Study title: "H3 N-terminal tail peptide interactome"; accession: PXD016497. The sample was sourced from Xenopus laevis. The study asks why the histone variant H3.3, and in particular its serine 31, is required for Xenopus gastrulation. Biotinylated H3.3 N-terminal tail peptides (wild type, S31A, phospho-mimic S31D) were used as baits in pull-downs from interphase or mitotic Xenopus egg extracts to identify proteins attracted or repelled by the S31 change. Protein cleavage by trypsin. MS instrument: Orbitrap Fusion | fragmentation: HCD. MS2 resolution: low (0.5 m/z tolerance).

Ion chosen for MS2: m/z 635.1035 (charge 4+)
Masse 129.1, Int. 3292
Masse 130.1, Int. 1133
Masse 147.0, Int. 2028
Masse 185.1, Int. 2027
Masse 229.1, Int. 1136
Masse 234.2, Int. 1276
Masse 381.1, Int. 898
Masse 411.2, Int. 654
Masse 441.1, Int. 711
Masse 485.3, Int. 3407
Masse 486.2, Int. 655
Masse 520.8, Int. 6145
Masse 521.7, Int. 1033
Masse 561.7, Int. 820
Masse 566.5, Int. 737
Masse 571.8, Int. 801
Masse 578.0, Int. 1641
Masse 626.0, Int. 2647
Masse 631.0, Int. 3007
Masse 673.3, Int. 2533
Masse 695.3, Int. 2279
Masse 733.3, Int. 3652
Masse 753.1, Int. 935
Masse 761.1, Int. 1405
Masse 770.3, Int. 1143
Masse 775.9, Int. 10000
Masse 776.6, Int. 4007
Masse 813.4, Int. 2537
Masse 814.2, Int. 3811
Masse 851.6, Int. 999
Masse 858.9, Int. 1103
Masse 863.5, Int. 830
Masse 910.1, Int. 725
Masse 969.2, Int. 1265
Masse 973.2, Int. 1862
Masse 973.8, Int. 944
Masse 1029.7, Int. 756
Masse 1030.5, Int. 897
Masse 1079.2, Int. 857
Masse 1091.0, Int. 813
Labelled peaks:
y1 +K: 147.0
y2 +S: 234.2
y3 +F: 381.1
y7(2+): 411.2
y20(3+): 733.3
y21(3+) +K: 775.9
b4(2+): 229.1
b10(2+): 561.7
b20(2+): 1079.2
y1-18: 129.1
a2: 185.1
b16(2+) or y16(2+): 858.9
Proposed peptides: {"VLKDLPRIEGRPGATLPPMDFSK": "90%"}
Monoisotopic mass: 2536.3836 Da | Error: +0.5 ppm | Backbone bonds with an ion: 8 of 22 | Source protein: Pyruvate carboxylase (pc.L, A0A974D4L2) | Residues: 967-989 | Protein's organism: Xenopus laevis | Observed mass: 2536.385 Da